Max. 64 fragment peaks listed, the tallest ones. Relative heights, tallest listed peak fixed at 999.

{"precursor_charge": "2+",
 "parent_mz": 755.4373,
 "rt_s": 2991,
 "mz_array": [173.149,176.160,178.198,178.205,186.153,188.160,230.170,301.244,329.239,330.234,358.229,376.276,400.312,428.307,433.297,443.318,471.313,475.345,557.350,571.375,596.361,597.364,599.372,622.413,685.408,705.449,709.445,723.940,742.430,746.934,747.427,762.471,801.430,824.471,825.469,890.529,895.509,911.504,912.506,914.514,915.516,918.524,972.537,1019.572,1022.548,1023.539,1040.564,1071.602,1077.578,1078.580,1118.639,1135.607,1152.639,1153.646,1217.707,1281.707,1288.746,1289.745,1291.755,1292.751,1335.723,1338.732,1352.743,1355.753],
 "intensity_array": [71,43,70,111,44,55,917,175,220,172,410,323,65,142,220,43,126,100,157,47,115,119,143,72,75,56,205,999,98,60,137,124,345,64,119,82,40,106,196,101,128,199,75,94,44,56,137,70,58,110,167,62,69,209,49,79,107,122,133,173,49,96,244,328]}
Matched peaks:
mz,ion
376.276,y1+ +K[TMT6plex]
433.297,y2+ +G
596.361,y3+ +Y
709.445,y4+ +L
824.471,y5+ +D
911.504,y6+ +S
1152.639,y8+ +LQ
358.229,b1+ +[TMT6plex]-Q
471.313,b2+ +L
599.372,b3+ +Q
801.430,b5+ +SD
914.514,b6+ +L
1077.578,b7+ +Y
330.234,a1+
443.318,a2+
571.375,a3+
230.170,intact tag
Peptide matches:
1. [TMT6plex]-QLQSDLYGK[TMT6plex] | 0.99
Formula: C62[13C]8H114N14[15N]2O20
Theoretical neutral mass: 1508.8604 Da
Mass error: -0.3 ppm
Intensity explained: 36%
Bond coverage: 8 of 8
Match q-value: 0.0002
Species: Mus musculus
Neutral mass: 1508.860 Da
Stretches of unproven order: none
Probably co-isolated: [TMT6plex]-VVEQGM[Oxidation]FVK[TMT6plex]/2 at m/z 755.94, with b2+ 428.307, y2+ 475.345, b3+ 557.350, y3+ 622.413, b4+ 685.408, b5+ 742.430, b8+ 1135.607

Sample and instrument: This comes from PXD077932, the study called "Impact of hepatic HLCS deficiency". Sample organism: Mus musculus. Experimental condition: run type: fraction series; material: liver; genotype: Hlcs floxed; time: 24 h fasted; tmt mix: eGFP-injected control and iCre-injected Hlcs liver knockout; fraction: 5. The protease used was trypsin. Recorded with HCD fragmentation (instrument: Orbitrap Fusion Lumos).